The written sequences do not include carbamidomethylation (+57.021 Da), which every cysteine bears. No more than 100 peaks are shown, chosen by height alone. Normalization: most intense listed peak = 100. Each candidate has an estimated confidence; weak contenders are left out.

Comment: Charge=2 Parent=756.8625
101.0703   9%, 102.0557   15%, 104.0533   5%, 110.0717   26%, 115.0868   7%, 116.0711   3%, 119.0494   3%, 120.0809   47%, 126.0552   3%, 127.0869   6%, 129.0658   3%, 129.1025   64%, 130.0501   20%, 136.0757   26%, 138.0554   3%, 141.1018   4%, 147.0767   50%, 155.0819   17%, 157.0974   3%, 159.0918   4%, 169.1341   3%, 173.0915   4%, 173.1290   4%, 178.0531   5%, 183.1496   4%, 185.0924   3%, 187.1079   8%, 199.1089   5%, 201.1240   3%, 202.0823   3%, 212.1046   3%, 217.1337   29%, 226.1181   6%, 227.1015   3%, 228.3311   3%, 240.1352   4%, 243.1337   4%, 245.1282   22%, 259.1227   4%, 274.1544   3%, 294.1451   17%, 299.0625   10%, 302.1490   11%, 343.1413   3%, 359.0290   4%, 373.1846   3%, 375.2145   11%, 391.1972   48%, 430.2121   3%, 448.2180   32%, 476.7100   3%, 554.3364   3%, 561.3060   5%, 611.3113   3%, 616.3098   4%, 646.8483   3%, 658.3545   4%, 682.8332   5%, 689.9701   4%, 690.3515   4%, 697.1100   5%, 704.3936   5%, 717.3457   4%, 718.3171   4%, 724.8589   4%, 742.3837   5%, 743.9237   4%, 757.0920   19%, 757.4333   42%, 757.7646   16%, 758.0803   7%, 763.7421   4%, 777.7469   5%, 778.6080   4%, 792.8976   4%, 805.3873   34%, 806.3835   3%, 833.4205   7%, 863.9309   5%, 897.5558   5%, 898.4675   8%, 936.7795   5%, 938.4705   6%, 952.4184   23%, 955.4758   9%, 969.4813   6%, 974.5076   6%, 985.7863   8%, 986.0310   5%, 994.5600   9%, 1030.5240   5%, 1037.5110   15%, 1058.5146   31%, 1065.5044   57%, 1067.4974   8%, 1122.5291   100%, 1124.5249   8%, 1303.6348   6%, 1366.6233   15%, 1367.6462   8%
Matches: {"AFRVSEDM[Oxidation]LGPFQ": "confident, 99%"}
Mods: oxidation on M8
Elemental formula: C67H101N17O21S
Bonds covered: 9 of 12
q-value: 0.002
Observed mass: 1511.710 Da
Order not shown by the fragments: A1-R3, V4-S5
Peak assignments: imm Q (101.07), imm E (102.06), imm M (104.05), imm F (120.08), internal-GP-CO (127.09), y1-H2O+ (129.07), y1-NH3+ (130.05), y1+ (147.08), internal-GP (155.08), internal-VS (187.11), internal-PF-CO (217.13), internal-PF (245.13), y2+ (294.15), internal-GPF (302.15), y3-H2O+ (373.18), b3+ (375.21), y3+ (391.20), y4+ (448.22), b8++ (476.71), b5+ (561.31), b6+ (690.35), precursor-CH4SO++ (724.86), b7+ (805.39), b7+ isotope (806.38), b8+ (952.42), a9+ (1037.51), b9+ (1065.50), b10+ (1122.53), b12+ (1366.62)

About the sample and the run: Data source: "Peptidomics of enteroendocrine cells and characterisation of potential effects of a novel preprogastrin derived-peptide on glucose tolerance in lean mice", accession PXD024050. The material is from Mus musculus. Enzyme: none (no digestion step). Instrument | Q Exactive.